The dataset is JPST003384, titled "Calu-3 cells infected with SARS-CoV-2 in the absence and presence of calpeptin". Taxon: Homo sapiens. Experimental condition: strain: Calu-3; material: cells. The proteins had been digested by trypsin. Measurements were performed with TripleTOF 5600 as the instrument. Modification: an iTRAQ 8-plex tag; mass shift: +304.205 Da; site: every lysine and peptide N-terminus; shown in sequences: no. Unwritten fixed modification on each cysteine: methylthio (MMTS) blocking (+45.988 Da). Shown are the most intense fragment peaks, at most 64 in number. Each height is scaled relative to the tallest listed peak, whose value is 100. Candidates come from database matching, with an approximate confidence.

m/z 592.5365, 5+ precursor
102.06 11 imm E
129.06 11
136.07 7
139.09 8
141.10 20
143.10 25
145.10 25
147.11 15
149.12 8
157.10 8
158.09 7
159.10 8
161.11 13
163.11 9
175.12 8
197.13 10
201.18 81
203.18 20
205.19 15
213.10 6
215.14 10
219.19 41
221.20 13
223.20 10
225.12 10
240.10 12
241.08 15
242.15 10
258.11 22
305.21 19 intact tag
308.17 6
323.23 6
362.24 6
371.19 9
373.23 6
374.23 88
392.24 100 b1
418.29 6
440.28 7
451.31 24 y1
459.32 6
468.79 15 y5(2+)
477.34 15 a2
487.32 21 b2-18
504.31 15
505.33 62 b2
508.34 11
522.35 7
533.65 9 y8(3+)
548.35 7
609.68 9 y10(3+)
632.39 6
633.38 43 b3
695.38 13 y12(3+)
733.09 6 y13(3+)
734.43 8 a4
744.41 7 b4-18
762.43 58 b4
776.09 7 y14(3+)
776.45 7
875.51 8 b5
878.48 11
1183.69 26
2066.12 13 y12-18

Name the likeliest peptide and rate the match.
SIQEIQELDKDDESLRK - 0.99